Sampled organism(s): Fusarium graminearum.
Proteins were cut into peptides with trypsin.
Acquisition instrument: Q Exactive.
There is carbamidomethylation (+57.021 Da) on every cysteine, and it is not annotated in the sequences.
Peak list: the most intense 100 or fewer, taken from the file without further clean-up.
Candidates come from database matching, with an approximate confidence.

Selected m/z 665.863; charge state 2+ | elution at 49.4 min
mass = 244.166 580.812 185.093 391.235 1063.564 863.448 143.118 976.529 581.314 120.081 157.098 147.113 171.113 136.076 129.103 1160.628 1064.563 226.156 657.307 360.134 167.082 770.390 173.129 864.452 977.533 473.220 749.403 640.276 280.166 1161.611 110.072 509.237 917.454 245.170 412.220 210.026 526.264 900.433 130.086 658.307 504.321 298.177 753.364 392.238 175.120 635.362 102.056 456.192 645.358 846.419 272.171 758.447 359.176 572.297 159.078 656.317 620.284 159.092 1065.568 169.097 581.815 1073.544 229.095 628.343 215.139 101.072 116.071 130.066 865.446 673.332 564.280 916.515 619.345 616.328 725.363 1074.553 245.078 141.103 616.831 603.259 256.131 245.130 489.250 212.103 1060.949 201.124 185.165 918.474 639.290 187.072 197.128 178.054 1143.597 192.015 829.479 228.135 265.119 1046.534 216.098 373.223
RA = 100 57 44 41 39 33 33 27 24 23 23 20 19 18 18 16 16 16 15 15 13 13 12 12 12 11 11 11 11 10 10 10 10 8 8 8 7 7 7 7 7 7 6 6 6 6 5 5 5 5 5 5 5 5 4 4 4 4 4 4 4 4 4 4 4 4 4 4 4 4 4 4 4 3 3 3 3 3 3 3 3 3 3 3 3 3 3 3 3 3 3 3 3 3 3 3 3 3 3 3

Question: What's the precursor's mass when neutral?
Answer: It comes to 1329.711 Da, via (m/z − 1.00728) × 2.

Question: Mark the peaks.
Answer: 147.113 y(1) +K; 244.166 y(2) +P; 391.235 y(3) +F; 504.321 y(4) +I; 635.362 y(5) +M; 749.403 y(6) +N; 863.448 y(7) +N; 976.529 y(8) +I; 1063.564 y(9) +S; 580.812 y(10)^2 +P; 616.328 y(11)^2 +A; 171.113 b(2) +VA; 129.103 y(1)-18; 130.086 y(1)-17; 226.156 y(2)-18; 373.223 y(3)-18; 846.419 y(7)-17; 1046.534 y(9)-17; 1143.597 y(10)-17; 572.297 y(10)-17^2; 143.118 a(2); 141.103 int AP-28; 157.098 int PS-28; 167.082 int PS-18; 169.097 int AP; 173.129 int SI-28; 185.093 int PS; 201.124 int SI; 228.135 int IN; 229.095 int NN; 245.130 int MI; 256.131 int APS; 280.166 int PSI-18; 298.177 int PSI; 359.176 int NMI; 360.134 int NNM; 412.220 int PSIN; 473.220 int INNM; 526.264 int PSINN; 657.307 int PSINNM; 120.081 Imm-F; 245.170 y(2)+i; 392.238 y(3)+i; 581.314 y(10)^2+i; 581.815 y(10)^2+2i; 616.831 y(11)^2+i; 658.307 int PSINNM+i; 864.452 y(7)+i; 977.533 y(8)+i; 1064.563 y(9)+i; 1065.568 y(9)+2i

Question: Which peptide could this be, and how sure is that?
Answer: VAPSINNMIFPK - confident

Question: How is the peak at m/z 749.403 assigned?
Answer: m/z 749.403 is due to y(6), that is, the last 6 residues (NMIFPK), charge 1+.

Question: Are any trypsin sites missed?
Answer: There are none.